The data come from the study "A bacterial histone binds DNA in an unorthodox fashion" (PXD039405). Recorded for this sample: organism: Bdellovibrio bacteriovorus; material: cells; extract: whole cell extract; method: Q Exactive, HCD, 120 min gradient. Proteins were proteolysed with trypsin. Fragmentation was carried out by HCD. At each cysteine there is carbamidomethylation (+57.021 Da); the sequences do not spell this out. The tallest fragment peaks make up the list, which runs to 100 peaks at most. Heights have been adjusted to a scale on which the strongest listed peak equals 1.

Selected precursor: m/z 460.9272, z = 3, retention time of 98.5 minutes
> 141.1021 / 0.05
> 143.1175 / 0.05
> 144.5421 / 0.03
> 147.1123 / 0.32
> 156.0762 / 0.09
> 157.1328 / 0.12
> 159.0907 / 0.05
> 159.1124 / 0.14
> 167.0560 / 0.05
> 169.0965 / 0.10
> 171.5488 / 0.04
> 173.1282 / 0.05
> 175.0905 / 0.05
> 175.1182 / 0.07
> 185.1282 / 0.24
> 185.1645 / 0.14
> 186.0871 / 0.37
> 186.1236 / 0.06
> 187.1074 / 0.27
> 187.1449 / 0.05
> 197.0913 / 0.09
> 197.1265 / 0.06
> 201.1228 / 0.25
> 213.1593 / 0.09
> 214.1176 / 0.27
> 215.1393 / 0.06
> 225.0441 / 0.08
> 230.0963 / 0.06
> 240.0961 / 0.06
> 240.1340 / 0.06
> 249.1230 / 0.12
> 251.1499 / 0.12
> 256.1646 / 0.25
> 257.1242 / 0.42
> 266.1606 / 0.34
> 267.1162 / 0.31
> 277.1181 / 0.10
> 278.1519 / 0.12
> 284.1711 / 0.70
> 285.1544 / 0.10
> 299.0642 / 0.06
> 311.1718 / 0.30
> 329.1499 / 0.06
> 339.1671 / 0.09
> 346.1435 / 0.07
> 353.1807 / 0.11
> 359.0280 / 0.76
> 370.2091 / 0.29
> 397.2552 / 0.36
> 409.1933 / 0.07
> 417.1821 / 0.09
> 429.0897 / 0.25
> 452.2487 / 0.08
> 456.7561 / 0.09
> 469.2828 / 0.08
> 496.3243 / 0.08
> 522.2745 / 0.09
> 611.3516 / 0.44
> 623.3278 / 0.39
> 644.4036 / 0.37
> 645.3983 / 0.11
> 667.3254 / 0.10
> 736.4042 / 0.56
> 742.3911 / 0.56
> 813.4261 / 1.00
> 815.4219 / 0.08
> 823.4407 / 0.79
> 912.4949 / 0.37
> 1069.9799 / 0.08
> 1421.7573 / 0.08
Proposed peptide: VNAALVAMDVIHK
Match confidence: 0.99
Modified residues: none
Chemical formula: C61H105N17O17S
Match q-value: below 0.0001
Source protein: 5'-nucleosidase (B9G79_14285, A0A1Z3NDJ6)
Location: 26-38
Protein's organism: Bdellovibrio bacteriovorus
Observed mass: 1379.760 Da
Stretches of unproven order: V1-N2, A4-L5
Matched peaks: 813.4261 y_7, 284.1711 y_2, 742.3911 y_6, 611.3516 y_5, 257.1242 internal NAA, 912.4949 y_8, 397.2552 y_3, 266.1606 y_2-H2O, 147.1123 y_1, 370.2091 internal NAAL, 214.1176 b_2, 256.1646 internal AAL, 285.1544 b_3, 417.1821 internal VAMD, 456.7561 y_8(2+), 197.0913 b_2-NH3, 339.1671 b_4-NH3, 496.3243 y_4, 469.2828 b_5, 452.2487 b_5-NH3, 346.1435 internal MDV, 186.1236 a_2